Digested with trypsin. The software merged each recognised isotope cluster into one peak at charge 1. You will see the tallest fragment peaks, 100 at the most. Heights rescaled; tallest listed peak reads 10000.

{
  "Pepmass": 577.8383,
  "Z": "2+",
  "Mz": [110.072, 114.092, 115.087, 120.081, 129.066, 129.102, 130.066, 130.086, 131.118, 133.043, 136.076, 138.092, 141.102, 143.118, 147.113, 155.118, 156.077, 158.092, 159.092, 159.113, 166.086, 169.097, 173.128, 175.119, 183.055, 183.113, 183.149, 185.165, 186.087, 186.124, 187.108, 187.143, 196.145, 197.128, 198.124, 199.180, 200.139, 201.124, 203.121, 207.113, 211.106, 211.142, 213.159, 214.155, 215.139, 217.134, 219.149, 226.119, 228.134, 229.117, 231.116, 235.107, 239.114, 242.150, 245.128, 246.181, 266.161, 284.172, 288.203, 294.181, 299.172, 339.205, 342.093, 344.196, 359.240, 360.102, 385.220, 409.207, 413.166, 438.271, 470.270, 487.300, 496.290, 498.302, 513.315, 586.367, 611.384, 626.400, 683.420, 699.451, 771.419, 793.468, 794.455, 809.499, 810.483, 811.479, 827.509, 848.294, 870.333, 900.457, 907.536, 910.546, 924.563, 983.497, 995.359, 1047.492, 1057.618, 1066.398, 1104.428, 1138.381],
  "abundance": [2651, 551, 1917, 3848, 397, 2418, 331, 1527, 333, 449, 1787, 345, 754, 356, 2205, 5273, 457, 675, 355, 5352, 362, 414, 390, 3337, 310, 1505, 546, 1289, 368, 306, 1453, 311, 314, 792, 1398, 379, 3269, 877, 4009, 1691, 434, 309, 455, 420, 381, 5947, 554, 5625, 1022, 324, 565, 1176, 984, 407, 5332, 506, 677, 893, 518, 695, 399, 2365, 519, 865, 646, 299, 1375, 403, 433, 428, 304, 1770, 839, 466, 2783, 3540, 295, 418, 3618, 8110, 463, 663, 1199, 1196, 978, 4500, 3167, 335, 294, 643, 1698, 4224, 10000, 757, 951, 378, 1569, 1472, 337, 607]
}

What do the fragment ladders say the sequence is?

The neutral mass of the precursor (m/z 577.8383, 2+) is 1153.662 Da.

The y ladder begins at 19.018 (water plus a proton) and is read from the C-terminus:
y1 175.119: +156.101 = R
y2 288.203: +113.084 = L/I
y3 359.240: +71.037 = A
y4 487.300: +128.060 = Q
y5 586.367: +99.067 = V
y6 699.451: +113.084 = L/I
y7 827.509: +128.058 = Q
y8 924.563: +97.054 = P
Delta mass, final y ion to intact peptide (MH+): 230.11 = tentatively E + T, or M + V, order unknown

Together the steps give {230.11}PQLVQALR, with each open stretch written as its mass. L stands for leucine or isoleucine, which have the same mass.

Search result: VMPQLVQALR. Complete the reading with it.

Gap 230.11 -> VM (230.109)
Its calculated mass is 1153.664 Da, and the precursor gives 1153.662.

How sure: 99%
Interpreted peaks: 158.092 [y1-NH3]; 175.119 [y1]; 203.121 [a2]; 231.116 [b2]; 288.203 [y2]; 299.172 [internal-VQA]; 339.205 [internal-PQL]; 359.240 [y3]; 438.271 [internal-PQLV]; 470.270 [y4-NH3]; 487.300 [y4]; 586.367 [y5]; 699.451 [y6]; 810.483 [y7-NH3]; 827.509 [y7]; 907.536 [y8-NH3]; 924.563 [y8]